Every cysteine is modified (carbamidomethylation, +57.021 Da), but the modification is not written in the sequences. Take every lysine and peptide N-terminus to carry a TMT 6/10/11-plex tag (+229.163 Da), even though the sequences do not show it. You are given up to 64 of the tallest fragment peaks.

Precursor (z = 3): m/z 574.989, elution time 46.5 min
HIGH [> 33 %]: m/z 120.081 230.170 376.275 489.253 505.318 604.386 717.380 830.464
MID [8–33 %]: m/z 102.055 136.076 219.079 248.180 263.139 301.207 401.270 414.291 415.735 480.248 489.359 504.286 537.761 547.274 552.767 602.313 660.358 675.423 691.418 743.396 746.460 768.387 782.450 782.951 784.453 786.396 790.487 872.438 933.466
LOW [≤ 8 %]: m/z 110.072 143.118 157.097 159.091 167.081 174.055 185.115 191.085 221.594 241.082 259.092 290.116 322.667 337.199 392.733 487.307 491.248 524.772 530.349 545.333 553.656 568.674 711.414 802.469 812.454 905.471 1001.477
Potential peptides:
1. AIMDGLM[Oxidation]AAVEK, confident
Chemical formula: C69[13C]8H133N15[15N]2O22S2; Calculated monoisotopic mass: 1721.9462 Da; Bonds covered: 11 of 11; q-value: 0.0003; Precursor neutral mass: 1721.945 Da
Fragment matches:
| m/z | ion |
|---|---|
| 102.055 | E immonium |
| 230.170 | tag ion |
| 290.116 | int. M[Oxidation]AA |
| 301.207 | b1 |
| 376.275 | y1 |
| 414.291 | b2 |
| 487.307 | y2-H2O |
| 505.318 | y2 |
| 545.333 | b3 |
| 553.656 | parent-CH4SO^3 |
| 604.386 | y3 |
| 660.358 | b4 |
| 675.423 | y4 |
| 717.380 | b5 |
| 746.460 | y5 |
| 802.469 | a6 |
| 812.454 | b6-H2O |
| 830.464 | b6 |

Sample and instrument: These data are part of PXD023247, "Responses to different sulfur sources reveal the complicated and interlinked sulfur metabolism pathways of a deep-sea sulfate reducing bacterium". Species sampled: Oceanidesulfovibrio marinus. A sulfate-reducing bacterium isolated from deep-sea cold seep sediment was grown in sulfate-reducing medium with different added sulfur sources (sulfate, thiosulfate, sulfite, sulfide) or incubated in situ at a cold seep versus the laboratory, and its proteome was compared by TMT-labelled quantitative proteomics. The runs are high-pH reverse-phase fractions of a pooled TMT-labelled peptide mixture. The sample: run type: fraction series; strain: CS1; material: cells. Protease used: trypsin. Spectra were acquired by HCD fragmentation; the instrument was Q Exactive Plus.